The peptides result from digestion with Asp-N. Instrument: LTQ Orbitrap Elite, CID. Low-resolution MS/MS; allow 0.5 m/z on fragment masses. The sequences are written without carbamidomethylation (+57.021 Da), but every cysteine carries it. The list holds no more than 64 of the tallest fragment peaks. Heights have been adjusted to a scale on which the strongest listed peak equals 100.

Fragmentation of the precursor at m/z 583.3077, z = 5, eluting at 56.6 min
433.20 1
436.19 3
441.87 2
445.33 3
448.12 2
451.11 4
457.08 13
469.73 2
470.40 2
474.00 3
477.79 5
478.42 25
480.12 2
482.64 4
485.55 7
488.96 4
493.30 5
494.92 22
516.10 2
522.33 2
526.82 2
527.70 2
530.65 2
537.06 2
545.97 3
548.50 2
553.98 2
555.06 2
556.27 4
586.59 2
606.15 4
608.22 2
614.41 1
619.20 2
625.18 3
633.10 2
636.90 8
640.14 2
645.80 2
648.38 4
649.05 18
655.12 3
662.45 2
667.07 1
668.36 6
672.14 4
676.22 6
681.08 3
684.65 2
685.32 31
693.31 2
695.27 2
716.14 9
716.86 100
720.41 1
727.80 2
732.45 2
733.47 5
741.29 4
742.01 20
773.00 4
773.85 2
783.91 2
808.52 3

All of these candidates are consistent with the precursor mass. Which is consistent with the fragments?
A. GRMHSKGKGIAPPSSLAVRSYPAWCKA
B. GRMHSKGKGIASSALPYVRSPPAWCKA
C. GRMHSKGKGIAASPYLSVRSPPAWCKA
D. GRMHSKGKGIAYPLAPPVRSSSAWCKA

B, peptide GRMHSKGKGIASSALPYVRSPPAWCKA. b and y ions matched in the spectrum: 11 for A, 25 for B, 12 for C and 7 for D.

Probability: 0.99
Peak labels: b_14^3+ (457.08); b_15^3+ (494.92); b_14^2+ (685.32)